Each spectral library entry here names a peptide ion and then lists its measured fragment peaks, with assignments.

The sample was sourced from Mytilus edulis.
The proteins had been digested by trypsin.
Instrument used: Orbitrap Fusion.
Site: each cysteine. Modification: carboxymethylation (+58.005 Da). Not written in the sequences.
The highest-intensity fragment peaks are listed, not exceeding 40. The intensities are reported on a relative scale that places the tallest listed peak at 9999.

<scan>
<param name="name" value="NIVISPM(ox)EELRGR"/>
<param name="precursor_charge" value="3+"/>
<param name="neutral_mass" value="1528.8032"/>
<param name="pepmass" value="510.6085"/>
<peaks>
<ion mz="133.0618" intensity="318"/>
<ion mz="141.1030" intensity="592"/>
<ion mz="155.1188" intensity="1216"/>
<ion mz="162.0560" intensity="252"/>
<ion mz="173.4840" intensity="432"/>
<ion mz="183.1139" intensity="1056"/>
<ion mz="185.1660" intensity="1195" assignment="int IV-CO"/>
<ion mz="190.0830" intensity="229"/>
<ion mz="200.1406" intensity="9340" assignment="a2"/>
<ion mz="213.1612" intensity="633" assignment="int IV"/>
<ion mz="228.1357" intensity="2365" assignment="b2"/>
<ion mz="232.1422" intensity="295" assignment="y2"/>
<ion mz="268.1674" intensity="231"/>
<ion mz="283.1419" intensity="437"/>
<ion mz="327.2048" intensity="959" assignment="b3"/>
<ion mz="456.2416" intensity="216"/>
<ion mz="461.7447" intensity="601"/>
<ion mz="470.2571" intensity="2175" assignment="y8-CH4SO++"/>
<ion mz="493.7440" intensity="683" assignment="y8-NH3++"/>
<ion mz="501.3304" intensity="333" assignment="y4"/>
<ion mz="502.2570" intensity="1362" assignment="y8++"/>
<ion mz="505.2619" intensity="472"/>
<ion mz="513.7738" intensity="3298" assignment="y9-CH4SO++"/>
<ion mz="537.2614" intensity="337" assignment="y9-NH3++"/>
<ion mz="545.7726" intensity="2191" assignment="y9++"/>
<ion mz="570.3158" intensity="5161" assignment="y10-CH4SO++"/>
<ion mz="576.8311" intensity="265"/>
<ion mz="602.3156" intensity="3322" assignment="y10++"/>
<ion mz="610.8411" intensity="226"/>
<ion mz="611.3392" intensity="248"/>
<ion mz="619.8500" intensity="9999" assignment="y11-CH4SO++"/>
<ion mz="630.3680" intensity="233" assignment="y5"/>
<ion mz="642.8437" intensity="357" assignment="y11-H2O++"/>
<ion mz="651.8494" intensity="5766" assignment="y11++"/>
<ion mz="681.3840" intensity="1025"/>
<ion mz="713.3839" intensity="684"/>
<ion mz="922.4791" intensity="251"/>
<ion mz="939.5009" intensity="417" assignment="y8-CH4SO"/>
<ion mz="1009.5096" intensity="396"/>
<ion mz="1026.5347" intensity="289" assignment="y9-CH4SO"/>
</peaks>
</scan>
Confidence: 0.99

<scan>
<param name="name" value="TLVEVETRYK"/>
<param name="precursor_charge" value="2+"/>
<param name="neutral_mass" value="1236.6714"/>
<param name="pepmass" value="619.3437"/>
<peaks>
<ion mz="121.8125" intensity="381"/>
<ion mz="129.1029" intensity="752" assignment="y1-H2O"/>
<ion mz="173.4811" intensity="3401"/>
<ion mz="185.1647" intensity="548"/>
<ion mz="186.0884" intensity="778"/>
<ion mz="187.1445" intensity="9999" assignment="a2"/>
<ion mz="194.0131" intensity="555"/>
<ion mz="201.1242" intensity="1551" assignment="int VE-CO"/>
<ion mz="206.3036" intensity="704"/>
<ion mz="215.1397" intensity="7363" assignment="b2"/>
<ion mz="229.1185" intensity="1813" assignment="int VE"/>
<ion mz="314.2098" intensity="1116" assignment="b3"/>
<ion mz="376.1538" intensity="540"/>
<ion mz="443.2542" intensity="818" assignment="b4"/>
<ion mz="462.7400" intensity="622" assignment="y7++"/>
<ion mz="482.2496" intensity="549"/>
<ion mz="482.5580" intensity="718"/>
<ion mz="512.2795" intensity="3217" assignment="y8++"/>
<ion mz="567.3289" intensity="1852" assignment="y4"/>
<ion mz="601.3030" intensity="1102"/>
<ion mz="611.9669" intensity="572"/>
<ion mz="696.3701" intensity="2890" assignment="y5"/>
<ion mz="795.4376" intensity="4646" assignment="y6"/>
<ion mz="906.4651" intensity="994" assignment="y7-H2O"/>
<ion mz="907.4562" intensity="685" assignment="y7-NH3"/>
<ion mz="924.4821" intensity="7338" assignment="y7"/>
<ion mz="1023.5492" intensity="5859" assignment="y8"/>
</peaks>
</scan>
Confidence: 0.99

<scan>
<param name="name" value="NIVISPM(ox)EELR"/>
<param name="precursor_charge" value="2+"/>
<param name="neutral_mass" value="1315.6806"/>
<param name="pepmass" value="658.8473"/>
<peaks>
<ion mz="141.1029" intensity="321"/>
<ion mz="155.1186" intensity="612"/>
<ion mz="175.1199" intensity="365" assignment="y1"/>
<ion mz="183.1138" intensity="670" assignment="int IS-H2O"/>
<ion mz="185.1658" intensity="856" assignment="int IV-CO"/>
<ion mz="200.1404" intensity="9999" assignment="a2"/>
<ion mz="201.1240" intensity="162" assignment="int IS"/>
<ion mz="213.1609" intensity="588" assignment="int IV"/>
<ion mz="228.1354" intensity="6035" assignment="b2"/>
<ion mz="268.1664" intensity="154"/>
<ion mz="282.1819" intensity="149" assignment="int VIS-H2O"/>
<ion mz="288.2046" intensity="513" assignment="y2"/>
<ion mz="299.2093" intensity="242" assignment="a3"/>
<ion mz="300.1946" intensity="282" assignment="int VIS"/>
<ion mz="309.1936" intensity="243" assignment="b3-H2O"/>
<ion mz="310.1782" intensity="290" assignment="b3-NH3"/>
<ion mz="327.2047" intensity="4448" assignment="b3"/>
<ion mz="395.6944" intensity="916" assignment="y6++"/>
<ion mz="417.2471" intensity="161" assignment="y3"/>
<ion mz="430.2063" intensity="144" assignment="y7-H2O++"/>
<ion mz="439.2102" intensity="532" assignment="y7++"/>
<ion mz="440.2889" intensity="238" assignment="b4"/>
<ion mz="546.2887" intensity="155" assignment="y4"/>
<ion mz="693.3304" intensity="149" assignment="y5"/>
<ion mz="709.3562" intensity="115"/>
<ion mz="726.3825" intensity="1396" assignment="y6-CH4SO"/>
<ion mz="773.3538" intensity="126" assignment="y6-NH3"/>
<ion mz="790.3807" intensity="2467" assignment="y6"/>
<ion mz="796.3925" intensity="157"/>
<ion mz="813.4140" intensity="3242" assignment="y7-CH4SO"/>
<ion mz="859.4039" intensity="134" assignment="y7-H2O"/>
<ion mz="860.3945" intensity="205" assignment="y7-NH3"/>
<ion mz="877.4133" intensity="5312" assignment="y7"/>
<ion mz="926.4979" intensity="4182" assignment="y8-CH4SO"/>
<ion mz="972.4825" intensity="197" assignment="y8-H2O"/>
<ion mz="990.4971" intensity="5107" assignment="y8"/>
<ion mz="1000.4888" intensity="144"/>
<ion mz="1025.5673" intensity="3686" assignment="y9-CH4SO"/>
<ion mz="1089.5649" intensity="4209" assignment="y9"/>
<ion mz="1212.6383" intensity="145"/>
</peaks>
</scan>
Confidence: 0.99

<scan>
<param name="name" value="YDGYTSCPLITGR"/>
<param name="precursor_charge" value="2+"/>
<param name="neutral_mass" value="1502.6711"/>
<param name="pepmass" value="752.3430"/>
<peaks>
<ion mz="136.0761" intensity="4226" assignment="imm Y"/>
<ion mz="204.9263" intensity="1943"/>
<ion mz="205.3854" intensity="2009"/>
<ion mz="213.2800" intensity="1916"/>
<ion mz="244.3307" intensity="1976"/>
<ion mz="279.0984" intensity="1976" assignment="b2"/>
<ion mz="336.1193" intensity="2610" assignment="b3"/>
<ion mz="656.4109" intensity="4580" assignment="y6"/>
<ion mz="817.4239" intensity="3349" assignment="y7"/>
<ion mz="904.4609" intensity="7651" assignment="y8"/>
<ion mz="961.4694" intensity="2381"/>
<ion mz="1005.5083" intensity="9999" assignment="y9"/>
<ion mz="1137.4001" intensity="2878"/>
<ion mz="1225.5952" intensity="3686" assignment="y11"/>
<ion mz="1369.7676" intensity="2778"/>
</peaks>
</scan>
Confidence: 0.99

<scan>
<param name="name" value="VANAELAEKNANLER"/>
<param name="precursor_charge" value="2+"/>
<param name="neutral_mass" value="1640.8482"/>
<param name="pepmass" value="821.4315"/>
<peaks>
<ion mz="149.1260" intensity="978"/>
<ion mz="149.1645" intensity="616"/>
<ion mz="171.1133" intensity="1048" assignment="b2"/>
<ion mz="173.5040" intensity="2893"/>
<ion mz="175.1192" intensity="1561" assignment="y1"/>
<ion mz="186.0879" intensity="887" assignment="int AN"/>
<ion mz="257.1248" intensity="592" assignment="int ANA"/>
<ion mz="285.1218" intensity="546"/>
<ion mz="285.1568" intensity="2490" assignment="b3"/>
<ion mz="315.1319" intensity="909" assignment="int NAE"/>
<ion mz="328.1987" intensity="673" assignment="a4"/>
<ion mz="356.1934" intensity="1367" assignment="b4"/>
<ion mz="369.1422" intensity="700"/>
<ion mz="386.1690" intensity="839" assignment="int ANAE"/>
<ion mz="440.2181" intensity="644"/>
<ion mz="468.2101" intensity="1069" assignment="b5-NH3"/>
<ion mz="482.2237" intensity="629"/>
<ion mz="485.2375" intensity="1850" assignment="b5"/>
<ion mz="499.2531" intensity="777"/>
<ion mz="579.3208" intensity="1245" assignment="y10++"/>
<ion mz="581.2939" intensity="926" assignment="b6-NH3"/>
<ion mz="598.3234" intensity="961" assignment="b6"/>
<ion mz="602.3300" intensity="1482" assignment="y5"/>
<ion mz="643.8394" intensity="1132" assignment="y11++"/>
<ion mz="652.3317" intensity="793" assignment="b7-NH3"/>
<ion mz="679.3608" intensity="1936" assignment="y12++"/>
<ion mz="716.3702" intensity="4492" assignment="y6"/>
<ion mz="736.3843" intensity="3388" assignment="y13++"/>
<ion mz="771.8989" intensity="2671" assignment="y14++"/>
<ion mz="777.3959" intensity="626"/>
<ion mz="798.4003" intensity="561" assignment="b8"/>
<ion mz="812.4337" intensity="1120" assignment="p-H2O++"/>
<ion mz="812.9265" intensity="2356" assignment="p-NH3++"/>
<ion mz="844.4670" intensity="4768" assignment="y7"/>
<ion mz="973.5118" intensity="5673" assignment="y8"/>
<ion mz="1044.5472" intensity="9999" assignment="y9"/>
<ion mz="1157.6307" intensity="6371" assignment="y10"/>
<ion mz="1286.6753" intensity="3789" assignment="y11"/>
<ion mz="1357.7108" intensity="1400" assignment="y12"/>
<ion mz="1471.7655" intensity="620" assignment="y13"/>
</peaks>
</scan>
Confidence: 0.99